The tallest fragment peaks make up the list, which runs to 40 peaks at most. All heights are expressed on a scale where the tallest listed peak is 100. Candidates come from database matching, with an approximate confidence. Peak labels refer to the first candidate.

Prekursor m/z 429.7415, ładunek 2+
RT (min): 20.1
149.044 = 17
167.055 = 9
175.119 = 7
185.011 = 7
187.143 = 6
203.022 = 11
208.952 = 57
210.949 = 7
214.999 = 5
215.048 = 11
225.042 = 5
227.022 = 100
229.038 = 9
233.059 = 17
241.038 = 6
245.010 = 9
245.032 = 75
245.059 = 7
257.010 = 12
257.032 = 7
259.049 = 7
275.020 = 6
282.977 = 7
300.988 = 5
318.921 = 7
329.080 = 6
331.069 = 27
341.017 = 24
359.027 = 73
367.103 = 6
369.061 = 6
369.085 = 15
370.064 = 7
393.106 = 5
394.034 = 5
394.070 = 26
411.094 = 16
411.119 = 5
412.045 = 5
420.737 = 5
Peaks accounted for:
y1+ +R 175.119
precursor-H2O++ 420.737
Rank 1: QSNQILR
Assignment confidence: 60%
Could also be: something else 40%

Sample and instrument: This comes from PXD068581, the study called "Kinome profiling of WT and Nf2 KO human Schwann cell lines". The sample was sourced from Homo sapiens. Recorded for this sample: strain: hTERT ipn02.3 2lambda Schwann cell line; material: cultured Schwann cells; genotype: NF2 knockout; clone: NF2 knockout clone 3; medium: DMEM with 10% fetal bovine serum; extract: multiplexed kinase inhibitor bead (MIB) enrichment. Enzyme: trypsin. Tandem mass spectra were obtained on Q Exactive HF by means of HCD fragmentation.